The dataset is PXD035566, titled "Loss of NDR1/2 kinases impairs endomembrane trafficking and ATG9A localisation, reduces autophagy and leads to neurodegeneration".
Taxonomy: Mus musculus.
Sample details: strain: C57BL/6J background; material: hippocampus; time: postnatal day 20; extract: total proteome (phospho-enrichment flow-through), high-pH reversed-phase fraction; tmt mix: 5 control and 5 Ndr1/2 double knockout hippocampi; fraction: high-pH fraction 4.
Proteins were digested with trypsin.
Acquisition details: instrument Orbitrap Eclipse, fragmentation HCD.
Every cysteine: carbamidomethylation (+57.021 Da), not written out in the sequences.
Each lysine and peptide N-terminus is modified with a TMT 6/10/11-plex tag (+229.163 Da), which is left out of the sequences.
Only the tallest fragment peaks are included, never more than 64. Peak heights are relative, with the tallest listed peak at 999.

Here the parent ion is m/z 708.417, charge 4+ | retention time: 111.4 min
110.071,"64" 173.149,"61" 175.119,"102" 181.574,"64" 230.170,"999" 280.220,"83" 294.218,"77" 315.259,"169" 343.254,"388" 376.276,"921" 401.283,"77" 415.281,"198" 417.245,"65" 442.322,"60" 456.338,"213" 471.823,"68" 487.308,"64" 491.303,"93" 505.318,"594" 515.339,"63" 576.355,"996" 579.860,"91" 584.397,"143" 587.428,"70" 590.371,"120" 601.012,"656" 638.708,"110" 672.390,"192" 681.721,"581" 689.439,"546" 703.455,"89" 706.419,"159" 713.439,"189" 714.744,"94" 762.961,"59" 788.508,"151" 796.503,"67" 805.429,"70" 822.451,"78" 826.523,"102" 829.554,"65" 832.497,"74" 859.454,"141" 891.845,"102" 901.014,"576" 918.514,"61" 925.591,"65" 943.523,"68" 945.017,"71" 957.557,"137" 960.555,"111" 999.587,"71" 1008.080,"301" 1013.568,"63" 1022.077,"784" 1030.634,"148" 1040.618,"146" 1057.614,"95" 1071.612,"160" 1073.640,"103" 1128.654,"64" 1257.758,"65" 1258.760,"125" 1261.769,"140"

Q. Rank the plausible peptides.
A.
1. KLELSENRISGDLEVLAEK (high)

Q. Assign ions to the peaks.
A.
y_1 376.276
y_2 505.318
y_3 576.355
y_4 689.439
y_5 788.508
y_7 1030.634
y_15^2 945.017
b_1 587.428
b_1^2 294.218
b_3 829.554
b_3^2 415.281
b_4^2 471.823
b_5^2 515.339
b_6^2 579.860
b_12^2 901.014
b_12^3 601.012
b_13^2 957.557
b_13^3 638.708
b_14^2 1022.077
b_14^3 681.721
b_15^2 1071.612
b_15^3 714.744
y_2-H2O 487.308
b_8-NH3^2 706.419
b_9-NH3^2 762.961
b_14-NH3^2 1013.568
tag ion 230.170

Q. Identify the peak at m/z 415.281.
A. Peak at m/z 415.281, assigned b_3^2: the first 3 residues (KLE), charge 2+.

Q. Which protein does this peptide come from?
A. Acidic leucine-rich nuclear phosphoprotein 32 family member A (Anp32a, O35381), residues 68 to 86 (shared; other genes: 1).

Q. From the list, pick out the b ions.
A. b1, b3, b4, b5, b6, b12, b13, b14 and b15.

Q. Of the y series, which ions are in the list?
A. y1, y2, y3, y4, y5, y7 and y15.